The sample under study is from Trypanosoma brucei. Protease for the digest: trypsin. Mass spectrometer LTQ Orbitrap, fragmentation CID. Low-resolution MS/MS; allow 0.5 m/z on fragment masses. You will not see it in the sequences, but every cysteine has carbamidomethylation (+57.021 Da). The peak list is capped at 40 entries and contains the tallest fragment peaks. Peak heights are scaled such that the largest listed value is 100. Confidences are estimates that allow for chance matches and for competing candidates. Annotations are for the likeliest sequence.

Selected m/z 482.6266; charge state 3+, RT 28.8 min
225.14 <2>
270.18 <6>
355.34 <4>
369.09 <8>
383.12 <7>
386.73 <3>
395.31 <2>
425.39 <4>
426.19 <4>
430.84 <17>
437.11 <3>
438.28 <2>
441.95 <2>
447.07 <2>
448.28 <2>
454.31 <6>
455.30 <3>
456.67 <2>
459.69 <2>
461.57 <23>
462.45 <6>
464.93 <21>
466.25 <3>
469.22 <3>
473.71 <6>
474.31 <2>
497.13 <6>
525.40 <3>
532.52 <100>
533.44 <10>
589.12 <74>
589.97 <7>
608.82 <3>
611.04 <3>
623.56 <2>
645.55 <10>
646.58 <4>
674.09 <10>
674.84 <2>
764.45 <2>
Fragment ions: 461.57 [y8²⁺], 532.52 [y10²⁺ +AA], 589.12 [y11²⁺ +L], 645.55 [y12²⁺ +I], 430.84 [y12³⁺], 674.09 [y13²⁺ +G], 383.12 [b4], 525.40 [b6 +AA]
Candidate: VGILAAPERGPIPR, probability 0.90
Modified residues: none | Molecular formula: C65H112N20O17 | Precursor mass error: +4.5 ppm | Intensity explained: 64% | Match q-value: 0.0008 | Species: Trypanosoma brucei | Stretches of unproven order: P7-R14